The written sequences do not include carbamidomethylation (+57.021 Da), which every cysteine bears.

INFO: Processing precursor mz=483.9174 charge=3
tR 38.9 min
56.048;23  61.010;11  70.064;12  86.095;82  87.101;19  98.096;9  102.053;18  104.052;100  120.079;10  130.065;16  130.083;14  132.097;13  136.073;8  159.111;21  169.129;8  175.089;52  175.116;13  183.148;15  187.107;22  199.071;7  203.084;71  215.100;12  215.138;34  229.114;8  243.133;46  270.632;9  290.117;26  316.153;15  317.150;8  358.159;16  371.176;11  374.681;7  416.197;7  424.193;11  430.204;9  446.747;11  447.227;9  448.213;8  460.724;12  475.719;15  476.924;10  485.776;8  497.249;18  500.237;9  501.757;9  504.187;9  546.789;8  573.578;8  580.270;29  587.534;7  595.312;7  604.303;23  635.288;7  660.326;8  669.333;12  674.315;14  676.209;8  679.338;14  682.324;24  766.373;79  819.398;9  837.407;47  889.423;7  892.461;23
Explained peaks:
mz,ion
175.12,y1
448.21,y4
682.32,y6
892.46,y8
546.79,y10++
604.30,y11++
243.13,b2
358.16,b3
430.20,y4-H2O
215.14,a2
70.06,immonium P
86.10,immonium L/I
Best hit: IEDVTPIPHDGTR, very high, 99%
PTMs: none | Intensity explained: 24% | Cleavages seen: 6 of 12 | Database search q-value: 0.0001 | Species: Haloferax mediterranei | Neutral mass: 1448.730 Da

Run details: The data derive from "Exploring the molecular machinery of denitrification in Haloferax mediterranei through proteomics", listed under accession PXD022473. The material is from Haloferax mediterranei ATCC 33500. The sample: strain: R-4 (ATCC 33500); material: membrane fraction (detergent micelles); genotype: wild type; treatment: anaerobic with 50 mM nitrate (denitrifying); time: 6 days anaerobic incubation; medium: 20% salt water with 0.5% yeast extract; extract: Triton X-100 solubilised membrane proteins; method: reversed-phase peptide LC, positive ESI QTOF, Auto MS/MS. The peptides result from digestion with trypsin. Precursors were fragmented using CID.